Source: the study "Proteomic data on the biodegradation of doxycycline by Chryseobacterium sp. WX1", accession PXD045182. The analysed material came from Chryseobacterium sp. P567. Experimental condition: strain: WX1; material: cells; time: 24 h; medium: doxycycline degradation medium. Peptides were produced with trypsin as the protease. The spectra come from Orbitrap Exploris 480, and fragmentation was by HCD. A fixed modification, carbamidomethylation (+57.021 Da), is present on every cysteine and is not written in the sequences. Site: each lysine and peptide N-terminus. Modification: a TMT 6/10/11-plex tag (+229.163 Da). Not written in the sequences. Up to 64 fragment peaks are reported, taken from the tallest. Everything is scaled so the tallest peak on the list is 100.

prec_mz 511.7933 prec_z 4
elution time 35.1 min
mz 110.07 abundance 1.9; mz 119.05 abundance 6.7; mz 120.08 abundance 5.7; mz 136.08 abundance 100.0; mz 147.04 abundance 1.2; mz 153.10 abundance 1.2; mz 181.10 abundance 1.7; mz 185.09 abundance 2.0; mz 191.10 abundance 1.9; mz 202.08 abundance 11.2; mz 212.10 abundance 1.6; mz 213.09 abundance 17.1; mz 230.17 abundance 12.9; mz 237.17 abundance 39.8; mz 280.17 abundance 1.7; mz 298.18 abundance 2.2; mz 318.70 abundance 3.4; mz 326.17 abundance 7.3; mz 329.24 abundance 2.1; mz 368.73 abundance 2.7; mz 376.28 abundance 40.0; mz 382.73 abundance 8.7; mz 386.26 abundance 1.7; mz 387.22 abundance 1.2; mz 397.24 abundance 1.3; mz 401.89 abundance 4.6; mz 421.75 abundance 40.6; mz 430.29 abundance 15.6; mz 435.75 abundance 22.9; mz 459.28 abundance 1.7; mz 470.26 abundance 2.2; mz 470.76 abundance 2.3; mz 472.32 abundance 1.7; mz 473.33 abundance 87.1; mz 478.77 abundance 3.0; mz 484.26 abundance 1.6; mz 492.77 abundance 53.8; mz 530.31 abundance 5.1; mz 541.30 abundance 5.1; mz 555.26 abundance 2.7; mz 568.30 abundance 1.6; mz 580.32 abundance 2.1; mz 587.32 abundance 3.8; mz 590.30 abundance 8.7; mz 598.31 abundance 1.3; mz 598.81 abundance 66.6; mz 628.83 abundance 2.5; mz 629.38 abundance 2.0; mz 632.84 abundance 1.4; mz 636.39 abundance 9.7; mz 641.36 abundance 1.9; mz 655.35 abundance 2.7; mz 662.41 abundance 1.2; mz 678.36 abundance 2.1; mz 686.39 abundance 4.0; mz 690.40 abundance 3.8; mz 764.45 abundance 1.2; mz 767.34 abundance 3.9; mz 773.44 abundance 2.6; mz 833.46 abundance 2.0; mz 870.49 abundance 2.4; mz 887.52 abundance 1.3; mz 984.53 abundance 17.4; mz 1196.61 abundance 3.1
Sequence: VTPYT[Dehydrated]PNPDLVYPK, probability 0.90
Modifications: dehydration on T5 | Calculated mass: 2043.1447 Da | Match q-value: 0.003 | Source protein: SusE outer membrane protein domain-containing protein (EU348_09375, A0A411DLY6) | Position in protein: 145-158 | Precursor neutral mass: 2043.144 Da | Order not fixed by the main ion series: P3-Y4, P8-D9, L10-V11
Peaks accounted for: 376.28 -> y1; 473.33 -> y2; 237.17 -> y2²⁺; 636.39 -> y3; 318.70 -> y3²⁺; 329.24 -> b1; 430.29 -> b2; 690.40 -> b4; 773.44 -> b5; 870.49 -> b6; 984.53 -> b7; 1196.61 -> b9; 662.41 -> a4; 153.10 -> T[Dehydrated]P-CO internal; 181.10 -> T[Dehydrated]P internal; 185.09 -> PD-CO internal; 212.10 -> PN internal; 213.09 -> PD internal; 326.17 -> PDL internal; 555.26 -> PYT[Dehydrated]PN internal; 136.08 -> immonium Y; 230.17 -> tag ion